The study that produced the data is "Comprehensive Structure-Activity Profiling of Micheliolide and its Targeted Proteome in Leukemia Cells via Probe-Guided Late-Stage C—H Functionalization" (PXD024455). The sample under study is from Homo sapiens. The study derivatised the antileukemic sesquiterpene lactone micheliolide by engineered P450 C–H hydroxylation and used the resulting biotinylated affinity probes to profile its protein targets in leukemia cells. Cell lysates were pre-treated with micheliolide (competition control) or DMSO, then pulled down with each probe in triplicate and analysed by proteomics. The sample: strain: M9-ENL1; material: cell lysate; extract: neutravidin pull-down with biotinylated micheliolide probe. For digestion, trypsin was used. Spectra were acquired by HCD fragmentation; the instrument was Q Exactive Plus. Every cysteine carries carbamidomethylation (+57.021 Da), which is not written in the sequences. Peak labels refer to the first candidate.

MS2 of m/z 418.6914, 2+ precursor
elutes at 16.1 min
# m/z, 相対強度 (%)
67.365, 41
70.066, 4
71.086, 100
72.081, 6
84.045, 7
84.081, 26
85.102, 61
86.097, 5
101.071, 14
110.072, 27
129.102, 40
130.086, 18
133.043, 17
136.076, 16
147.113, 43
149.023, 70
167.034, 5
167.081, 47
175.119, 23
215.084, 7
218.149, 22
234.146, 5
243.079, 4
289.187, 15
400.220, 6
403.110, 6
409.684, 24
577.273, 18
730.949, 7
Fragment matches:
84.045	immonium Q-NH3
84.081	immonium K-NH3
101.071	a1
129.102	y1-H2O
130.086	y1-NH3
133.043	immonium C(cam)
147.113	y1
218.149	y2
243.079	b2-NH3
289.187	y3
400.220	y4-NH3
403.110	b3-NH3
409.684	precursor-H2O++
577.273	y5
Peptide call: QMCQAAK
Match probability: 98%
Could also be: none
Modified residues: only the fixed ones; Molecular formula: C32H57N11O11S2; Theoretical neutral mass: 835.3680 Da; Mass error: +0.2 ppm; Share of listed intensity explained: 38%; Cleavages seen: 4 of 6; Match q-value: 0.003; Organism: Homo sapiens; Order taken from the database: Q1-M2, C3-Q4